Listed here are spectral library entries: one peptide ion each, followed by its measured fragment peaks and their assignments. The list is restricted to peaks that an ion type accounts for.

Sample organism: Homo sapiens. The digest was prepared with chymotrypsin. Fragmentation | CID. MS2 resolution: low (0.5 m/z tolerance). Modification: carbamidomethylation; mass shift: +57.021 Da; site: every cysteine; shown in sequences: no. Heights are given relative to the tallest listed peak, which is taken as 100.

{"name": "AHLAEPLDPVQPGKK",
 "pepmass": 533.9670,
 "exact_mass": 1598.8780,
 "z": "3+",
 "mz_values": [209.12, 322.22, 332.29, 377.40, 393.27, 424.42, 429.27, 430.25, 434.96, 473.01, 510.45, 522.37, 528.13, 557.34, 558.35, 604.42, 619.34, 620.26, 639.81, 656.40, 657.28, 696.60, 732.42, 733.34, 753.47, 754.46, 847.44, 848.47, 868.45, 869.49],
 "intensity_values": [13.3, 12.7, 2.5, 100.0, 3.3, 9.7, 16.3, 4.2, 20.2, 9.6, 12.0, 67.9, 8.5, 7.4, 2.0, 3.3, 8.3, 2.9, 23.4, 4.1, 2.1, 74.2, 10.7, 4.2, 36.8, 14.5, 43.8, 17.6, 14.8, 6.1],
 "ion": ["b2", "b3", "y3", "y7++", "b4", "b8++", "y4", "y4 13C", "y8++", "b9++", "y14+++", "b10++ or b5", "precursor-H2O+++", "y5", "y5 13C", "y11++", "b6", "b6 13C", "y12++", "y6", "y6 13C", "y13++", "b7", "b7 13C", "y7", "y7 13C", "b8", "b8 13C", "y8", "y8 13C"]}
P(correct): 0.99

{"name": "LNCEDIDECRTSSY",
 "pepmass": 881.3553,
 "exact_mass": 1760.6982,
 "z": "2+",
 "mz_values": [517.25, 613.30, 615.28, 632.30, 633.33, 727.37, 728.34, 745.33, 747.31, 767.79, 773.18, 774.20, 843.37, 860.40, 861.48, 872.52, 902.43, 903.45, 989.44, 1017.40, 1018.49, 1130.50, 1149.40, 1245.54, 1246.50, 1305.55, 1306.61, 1374.59, 1406.58, 1493.61, 1534.59],
 "intensity_values": [6.8, 26.8, 13.1, 15.4, 8.4, 10.3, 11.8, 21.5, 22.0, 39.2, 71.1, 8.8, 7.8, 24.1, 10.9, 42.4, 41.1, 7.4, 12.0, 100.0, 12.9, 27.5, 8.5, 35.4, 8.6, 20.7, 10.5, 16.6, 12.3, 6.7, 11.1],
 "ion": ["b4", "y5", "b5-NH3", "b5", "b5 13C", "b6-H2O", "b6-NH3", "b6", "b12++", "y12++", "y6", "y6 13C", "b7-NH3", "b7", "b7 13C", "precursor-H2O++", "y7", "y7 13C", "b8", "y8", "y8 13C", "y9", "b9", "y10", "y10 13C", "b10", "b10 13C", "y11", "b11", "b12", "y12"]}
P(correct): 0.98